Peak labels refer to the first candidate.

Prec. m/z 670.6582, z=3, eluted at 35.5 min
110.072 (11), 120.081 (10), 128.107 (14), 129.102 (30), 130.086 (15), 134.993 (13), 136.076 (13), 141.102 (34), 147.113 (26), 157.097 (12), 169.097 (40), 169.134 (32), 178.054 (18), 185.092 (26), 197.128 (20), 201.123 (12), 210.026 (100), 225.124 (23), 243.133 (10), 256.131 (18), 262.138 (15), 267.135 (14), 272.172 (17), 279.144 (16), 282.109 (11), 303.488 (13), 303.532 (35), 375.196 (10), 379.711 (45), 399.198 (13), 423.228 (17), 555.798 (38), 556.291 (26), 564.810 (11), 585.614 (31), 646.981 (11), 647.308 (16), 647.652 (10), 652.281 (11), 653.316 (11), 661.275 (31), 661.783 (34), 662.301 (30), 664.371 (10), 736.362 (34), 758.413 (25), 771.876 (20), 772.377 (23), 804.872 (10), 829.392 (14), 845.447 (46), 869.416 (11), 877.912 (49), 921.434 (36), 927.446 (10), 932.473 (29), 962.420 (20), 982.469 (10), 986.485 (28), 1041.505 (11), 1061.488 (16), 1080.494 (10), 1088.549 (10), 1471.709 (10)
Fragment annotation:
y16++	877.912
b2	169.097
y17++	921.434
y13++	736.362
a2	141.102
y16+++	585.614
y1-H2O	129.102
y1	147.113
y14++ isotope	772.377
y14++	771.876
b3	256.131
y1-NH3	130.086
y2	262.138
y15++	829.392
y3	399.198
y9	1041.505
y18+++	646.981
y16-NH3++	869.416
imm H	110.072
y13	1471.709
imm F	120.081
y8	927.446
Candidates, best first:
1. APSPDAPSFVNEGDKVHDK (confidence 0.99)
Modifications: none
Monoisotopic mass: 2008.9490 Da
Precursor mass error: +1.9 ppm
Matched intensity: 34%
Bond coverage: 11 of 18
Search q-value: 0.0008
Protein match: Biotin carboxyl carrier protein of acetyl-CoA carboxylase (accB, A0ABT6THP1)
Observed mass: 2008.953 Da

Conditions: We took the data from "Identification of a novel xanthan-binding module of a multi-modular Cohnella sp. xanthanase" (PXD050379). The sample originates from Cohnella sp. Conditions of this sample: strain: 56 VKM B-36720; genome: JAZDQE000000000; material: culture supernatant (secretome); extract: in-gel tryptic digest. Proteolytic enzyme: trypsin. Spectra were acquired by HCD fragmentation; the instrument was Q Exactive HF.